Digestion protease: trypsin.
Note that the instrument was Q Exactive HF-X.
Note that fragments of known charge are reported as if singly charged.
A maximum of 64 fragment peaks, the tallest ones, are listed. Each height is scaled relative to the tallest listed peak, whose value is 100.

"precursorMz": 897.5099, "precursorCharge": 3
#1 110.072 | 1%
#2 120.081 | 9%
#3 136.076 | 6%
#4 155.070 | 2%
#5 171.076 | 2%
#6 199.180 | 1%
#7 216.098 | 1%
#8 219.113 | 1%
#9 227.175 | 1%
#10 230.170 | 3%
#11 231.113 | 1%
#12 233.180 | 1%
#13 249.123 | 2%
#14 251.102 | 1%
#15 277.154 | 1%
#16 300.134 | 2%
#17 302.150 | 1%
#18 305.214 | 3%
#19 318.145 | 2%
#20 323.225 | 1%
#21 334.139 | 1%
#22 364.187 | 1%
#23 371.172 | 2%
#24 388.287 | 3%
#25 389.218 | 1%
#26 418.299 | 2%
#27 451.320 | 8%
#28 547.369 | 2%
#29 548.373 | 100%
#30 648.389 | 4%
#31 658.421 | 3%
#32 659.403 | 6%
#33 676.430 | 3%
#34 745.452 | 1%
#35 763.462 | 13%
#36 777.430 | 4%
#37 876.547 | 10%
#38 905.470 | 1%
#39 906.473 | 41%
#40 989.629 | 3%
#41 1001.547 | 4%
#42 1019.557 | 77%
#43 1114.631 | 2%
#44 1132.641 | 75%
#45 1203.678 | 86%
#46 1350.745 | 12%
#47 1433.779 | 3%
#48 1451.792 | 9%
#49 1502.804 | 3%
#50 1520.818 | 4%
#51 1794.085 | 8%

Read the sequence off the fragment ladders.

The neutral mass is 2689.508 Da for the 3+ precursor at m/z 897.5099.

Beginning at water plus a proton (19.018), read the y ions from the C-terminus:
y1 451.320: +432.302 = K(+304.21)
y2 548.373: +97.053 = P
y3 676.430: +128.057 = Q
y4 763.462: +87.032 = S
y5 876.547: +113.085 = L/I
y6 989.629: +113.082 = L/I
Gap from the last y ion to MH+: 1700.89 = a stretch of undetermined residues

Start at 1.007 (a proton) and follow the b series from the N-terminus:
b1 418.299: +417.292 = L/I with the terminal +304.21
b3 648.389: +230.090 = a gap consistent with E + T, or M + V
b4 777.430: +129.041 = E
b5 906.473: +129.043 = E
b6 1019.557: +113.084 = L/I
b7 1132.641: +113.084 = L/I
b8 1203.678: +71.037 = A
b9 1350.745: +147.067 = F
b10 1451.792: +101.047 = T

Between the cleavages of b 1451.792 and y 989.629, by the precursor mass: 250.10 = a gap consistent with S + Y

Together the steps give (tmtpro)-L<gap 230.090>EELLAFT<gap 250.10>LLSQPK(tmtpro), with each open stretch written as its mass. Leu and Ile weigh the same, so both are written L.

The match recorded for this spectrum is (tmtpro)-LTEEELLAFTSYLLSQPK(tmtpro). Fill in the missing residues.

230.090 = TE (calculated 230.090)
250.10 = SY (calculated 250.095)
Its calculated mass is 2689.508 Da, and the precursor gives 2689.508.

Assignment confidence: very strong, 99%
Labelled peaks: y1 = 451.320 | y2 = 548.373 | y3 = 676.430 | y4 = 763.462 | y5 = 876.547 | y6 = 989.629 | b1 = 418.299 | b3 = 648.389 | b4 = 777.430 | b5 = 906.473 | b6 = 1019.557 | b7 = 1132.641 | b8 = 1203.678 | b9 = 1350.745 | b10 = 1451.792 | y3-H2O = 658.421 | y3-NH3 = 659.403 | y4-H2O = 745.452 | b6-H2O = 1001.547 | b7-H2O = 1114.631 | b10-H2O = 1433.779 | b11-H2O = 1520.818 | int. LL-CO = 199.180 | int. SQ = 216.098 | int. AF = 219.113 | int. LL = 227.175 | int. FT-H2O = 231.113 | int. FT = 249.123 | int. SY = 251.102 | int. YL = 277.154 | int. SYL = 364.187 | F immonium = 120.081 | Y immonium = 136.076 | cleaved tag = 305.214